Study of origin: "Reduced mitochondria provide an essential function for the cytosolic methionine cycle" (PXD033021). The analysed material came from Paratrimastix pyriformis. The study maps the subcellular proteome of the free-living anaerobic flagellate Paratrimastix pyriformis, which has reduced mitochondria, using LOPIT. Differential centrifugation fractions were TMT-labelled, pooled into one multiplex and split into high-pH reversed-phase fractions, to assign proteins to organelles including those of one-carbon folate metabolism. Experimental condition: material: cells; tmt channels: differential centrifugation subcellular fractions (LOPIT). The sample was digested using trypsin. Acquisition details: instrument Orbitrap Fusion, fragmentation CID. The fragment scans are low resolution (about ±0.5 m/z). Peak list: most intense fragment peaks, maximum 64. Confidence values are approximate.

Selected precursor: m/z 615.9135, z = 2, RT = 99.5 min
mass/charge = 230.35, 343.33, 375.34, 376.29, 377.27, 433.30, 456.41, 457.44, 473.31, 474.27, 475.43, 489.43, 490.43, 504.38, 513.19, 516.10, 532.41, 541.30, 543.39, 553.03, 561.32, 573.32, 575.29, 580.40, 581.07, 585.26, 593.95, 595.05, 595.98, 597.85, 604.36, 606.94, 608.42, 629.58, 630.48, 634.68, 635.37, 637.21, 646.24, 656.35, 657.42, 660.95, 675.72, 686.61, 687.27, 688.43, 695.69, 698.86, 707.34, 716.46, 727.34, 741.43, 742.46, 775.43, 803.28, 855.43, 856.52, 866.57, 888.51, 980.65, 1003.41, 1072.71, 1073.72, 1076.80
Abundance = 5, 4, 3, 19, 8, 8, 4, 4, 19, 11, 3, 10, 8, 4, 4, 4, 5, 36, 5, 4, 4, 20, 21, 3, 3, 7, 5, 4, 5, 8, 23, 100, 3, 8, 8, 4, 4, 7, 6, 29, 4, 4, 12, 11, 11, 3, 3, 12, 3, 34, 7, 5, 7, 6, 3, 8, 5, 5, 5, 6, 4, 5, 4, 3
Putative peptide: (tmt)-LISLAQK(tmt) (prob. 0.99)
Modifications: a TMT 6/10/11-plex tag on the N-terminus and a TMT 6/10/11-plex tag on K7
Formula: C51[13C]8H105N11[15N]2O14
Mass error: +0.9 ppm
Intensity explained: 35%
Backbone bonds with an ion: 6 of 6
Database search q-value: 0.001
Order not fixed by the main ion series: none
What each peak is:
376.29 y1
504.38 y2
543.39 b3
575.29 y3
606.94 parent-H2O++
656.35 b4
657.42 b4 13C
727.34 b5
775.43 y5
855.43 b6
856.52 b6 13C
888.51 y6